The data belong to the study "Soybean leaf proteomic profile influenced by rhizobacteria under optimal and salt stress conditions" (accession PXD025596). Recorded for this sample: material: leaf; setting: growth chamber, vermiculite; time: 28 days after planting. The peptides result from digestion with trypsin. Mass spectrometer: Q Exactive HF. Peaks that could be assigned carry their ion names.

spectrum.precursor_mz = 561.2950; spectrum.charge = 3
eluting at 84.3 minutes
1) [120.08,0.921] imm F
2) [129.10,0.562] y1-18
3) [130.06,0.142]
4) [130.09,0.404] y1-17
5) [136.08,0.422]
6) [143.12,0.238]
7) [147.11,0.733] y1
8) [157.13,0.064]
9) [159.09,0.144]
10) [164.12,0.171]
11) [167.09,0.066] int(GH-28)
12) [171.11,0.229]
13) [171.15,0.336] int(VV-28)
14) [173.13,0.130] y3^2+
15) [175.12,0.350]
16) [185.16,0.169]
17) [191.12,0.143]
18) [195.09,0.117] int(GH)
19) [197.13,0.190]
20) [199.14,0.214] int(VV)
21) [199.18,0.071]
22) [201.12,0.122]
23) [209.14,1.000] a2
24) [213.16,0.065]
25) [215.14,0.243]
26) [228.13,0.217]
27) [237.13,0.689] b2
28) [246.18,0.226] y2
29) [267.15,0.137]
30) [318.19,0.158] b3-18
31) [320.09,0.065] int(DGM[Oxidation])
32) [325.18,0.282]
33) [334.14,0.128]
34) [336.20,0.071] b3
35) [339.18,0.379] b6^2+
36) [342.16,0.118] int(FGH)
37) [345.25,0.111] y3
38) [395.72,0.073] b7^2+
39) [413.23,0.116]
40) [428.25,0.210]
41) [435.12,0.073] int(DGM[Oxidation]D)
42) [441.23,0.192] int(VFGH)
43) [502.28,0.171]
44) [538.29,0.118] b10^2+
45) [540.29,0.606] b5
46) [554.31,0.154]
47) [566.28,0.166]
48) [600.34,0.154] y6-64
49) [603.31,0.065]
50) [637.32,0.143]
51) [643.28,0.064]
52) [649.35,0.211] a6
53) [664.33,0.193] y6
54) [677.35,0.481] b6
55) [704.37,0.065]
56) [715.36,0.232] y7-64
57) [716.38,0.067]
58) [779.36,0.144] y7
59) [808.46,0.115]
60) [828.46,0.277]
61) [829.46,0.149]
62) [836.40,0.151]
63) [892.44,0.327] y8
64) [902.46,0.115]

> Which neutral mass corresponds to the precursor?
The m/z less the proton mass (1.00728), all multiplied by 3, is 1680.863 Da.

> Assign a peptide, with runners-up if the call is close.
HVVFGHIIDGM[Oxidation]DVVK
Estimated probability: 99%

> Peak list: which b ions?
b2, b3, b5, b6, b7 and b10.

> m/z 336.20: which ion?
Peak at m/z 336.20, assigned b3: the first 3 residues (HVV), charge 1+.

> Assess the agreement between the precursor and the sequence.
m/z calculated: 561.2959. Resulting error: -1.5 ppm.

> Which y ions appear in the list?
y1, y2, y3, y6, y7 and y8.